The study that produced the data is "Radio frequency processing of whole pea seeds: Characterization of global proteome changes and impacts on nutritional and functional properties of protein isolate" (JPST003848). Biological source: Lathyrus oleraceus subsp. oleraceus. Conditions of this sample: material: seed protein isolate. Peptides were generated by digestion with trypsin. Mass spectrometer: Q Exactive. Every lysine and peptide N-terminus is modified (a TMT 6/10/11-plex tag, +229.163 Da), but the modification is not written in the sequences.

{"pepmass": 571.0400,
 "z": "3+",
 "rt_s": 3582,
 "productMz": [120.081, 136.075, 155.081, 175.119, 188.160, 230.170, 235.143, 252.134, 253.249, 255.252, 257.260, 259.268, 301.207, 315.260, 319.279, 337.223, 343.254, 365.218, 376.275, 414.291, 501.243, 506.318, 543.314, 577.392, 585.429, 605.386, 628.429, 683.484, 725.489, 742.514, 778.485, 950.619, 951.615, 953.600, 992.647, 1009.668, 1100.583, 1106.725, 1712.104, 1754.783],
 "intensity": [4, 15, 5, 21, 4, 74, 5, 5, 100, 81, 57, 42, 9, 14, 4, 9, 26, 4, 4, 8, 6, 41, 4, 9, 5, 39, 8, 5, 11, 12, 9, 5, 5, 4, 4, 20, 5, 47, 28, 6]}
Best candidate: IYVPPGIPLKR - 0.99
Mods: only the fixed ones
Chemical formula: C77[13C]8H141N17[15N]2O17
Calculated monoisotopic mass: 1710.0962 Da
Observed mass: 1710.098 Da
Residues the ladder does not order: P5-I7, P8-K10
Annotation: [(175.119, "y1 +R"), (742.514, "y4 +PLK"), (1009.668, "y7 +PGI"), (1106.725, "y8 +P"), (343.254, "b1 +I"), (506.318, "b2 +Y"), (605.386, "b3 +V"), (628.429, "y3-NH3"), (725.489, "y4-NH3"), (992.647, "y7-NH3"), (315.260, "a1"), (577.392, "a3"), (252.134, "internal PPG"), (365.218, "internal PPGI"), (136.075, "imm(Y)"), (230.170, "whole tag")]